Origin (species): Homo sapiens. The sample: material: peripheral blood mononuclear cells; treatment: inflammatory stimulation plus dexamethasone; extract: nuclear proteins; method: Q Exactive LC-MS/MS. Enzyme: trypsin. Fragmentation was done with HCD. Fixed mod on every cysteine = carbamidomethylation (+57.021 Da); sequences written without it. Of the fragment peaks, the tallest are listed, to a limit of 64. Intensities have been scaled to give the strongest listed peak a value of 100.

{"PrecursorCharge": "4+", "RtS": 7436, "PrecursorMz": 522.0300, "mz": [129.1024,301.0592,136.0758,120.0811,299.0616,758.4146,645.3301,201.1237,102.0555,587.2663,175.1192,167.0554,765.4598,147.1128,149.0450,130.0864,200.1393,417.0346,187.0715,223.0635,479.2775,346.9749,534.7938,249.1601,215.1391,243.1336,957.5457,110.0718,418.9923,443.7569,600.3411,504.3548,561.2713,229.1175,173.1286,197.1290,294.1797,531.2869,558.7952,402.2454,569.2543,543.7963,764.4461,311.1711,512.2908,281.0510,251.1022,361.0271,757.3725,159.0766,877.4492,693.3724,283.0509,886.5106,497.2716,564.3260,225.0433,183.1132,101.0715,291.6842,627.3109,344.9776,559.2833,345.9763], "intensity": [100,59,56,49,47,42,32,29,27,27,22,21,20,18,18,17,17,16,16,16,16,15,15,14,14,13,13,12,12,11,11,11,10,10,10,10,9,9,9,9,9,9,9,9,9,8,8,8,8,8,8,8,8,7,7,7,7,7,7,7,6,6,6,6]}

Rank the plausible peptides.
1) KAEEELGELEAKLNENLR | fairly high, 90%

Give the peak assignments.
102.0555 = Imm-E, 175.1192 = y1, 183.1132 = b2-NH3, 200.1393 = b2, 311.1711 = b3-H2O, 402.2454 = y3, 443.7569 = y7^2, 479.2775 = y8^2, 531.2869 = y4, 534.7938 = y9-H2O^2, 543.7963 = y9^2, 569.2543 = b5-H2O, 587.2663 = b5, 600.3411 = y10^2, 645.3301 = y5, 693.3724 = y12^2, 757.3725 = b7, 758.4146 = y6, 886.5106 = y7, 957.5457 = y8

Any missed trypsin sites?
Yes, 2; the enzyme did not cut after K1 and K12.

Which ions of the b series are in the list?
b2, b5 and b7.

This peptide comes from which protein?
Structural maintenance of chromosomes protein 3 (SMC3, Q9UQE7), residues 684 to 701.

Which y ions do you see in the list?
y1, y3, y4, y5, y6, y7, y8, y9, y10 and y12.